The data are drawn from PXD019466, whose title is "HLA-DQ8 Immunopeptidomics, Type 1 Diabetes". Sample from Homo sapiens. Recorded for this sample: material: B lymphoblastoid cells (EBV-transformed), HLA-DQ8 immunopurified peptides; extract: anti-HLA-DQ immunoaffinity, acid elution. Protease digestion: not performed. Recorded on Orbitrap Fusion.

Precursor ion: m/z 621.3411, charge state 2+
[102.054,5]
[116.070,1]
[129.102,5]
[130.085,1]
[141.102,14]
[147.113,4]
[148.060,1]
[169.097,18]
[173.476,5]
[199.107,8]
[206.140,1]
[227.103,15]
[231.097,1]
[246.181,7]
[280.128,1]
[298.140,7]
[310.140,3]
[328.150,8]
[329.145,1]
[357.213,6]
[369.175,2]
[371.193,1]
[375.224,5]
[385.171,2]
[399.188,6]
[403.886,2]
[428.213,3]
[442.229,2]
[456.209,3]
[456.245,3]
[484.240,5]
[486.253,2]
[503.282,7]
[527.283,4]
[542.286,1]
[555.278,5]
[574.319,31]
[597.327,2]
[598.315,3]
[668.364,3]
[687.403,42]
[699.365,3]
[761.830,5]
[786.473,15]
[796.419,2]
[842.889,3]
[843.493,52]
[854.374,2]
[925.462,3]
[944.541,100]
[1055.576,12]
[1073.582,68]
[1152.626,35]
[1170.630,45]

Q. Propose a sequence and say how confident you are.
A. APETGVIAQEVK [very high, 99%]

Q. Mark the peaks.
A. 102.054 [imm E] | 129.102 [y1-H2O] | 130.085 [y1-NH3] | 141.102 [a2] | 147.113 [y1] | 169.097 [b2] | 199.107 [PE-CO internal] | 227.103 [PE internal] | 231.097 [ET internal] | 246.181 [y2] | 280.128 [b3-H2O] | 298.140 [b3] | 310.140 [PET-H2O internal] | 328.150 [PET internal] | 329.145 [AQE internal] | 357.213 [y3-H2O] | 371.193 [a4] | 375.224 [y3] | 385.171 [PETG internal] | 399.188 [b4] | 428.213 [a5] | 442.229 [IAQE internal] | 456.209 [b5] | 484.240 [PETGV internal] | 486.253 [y4-NH3] | 503.282 [y4] | 527.283 [a6] | 555.278 [b6] | 574.319 [y5] | 597.327 [PETGVI internal] | 668.364 [b7] | 687.403 [y6] | 786.473 [y7] | 843.493 [y8] | 944.541 [y9] | 1055.576 [y10-H2O] | 1073.582 [y10] | 1152.626 [y11-H2O] | 1170.630 [y11]

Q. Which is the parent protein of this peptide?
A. Myelin regulatory factor (MYRF, Q9Y2G1), residues 631 to 642.

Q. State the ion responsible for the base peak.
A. You are looking at y9 at m/z 944.541, which corresponds to the last 9 residues (TGVIAQEVK), charge 1+.

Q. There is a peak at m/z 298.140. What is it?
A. The ion b3 gives the peak at m/z 298.140; it corresponds to the first 3 residues (APE), charge 1+.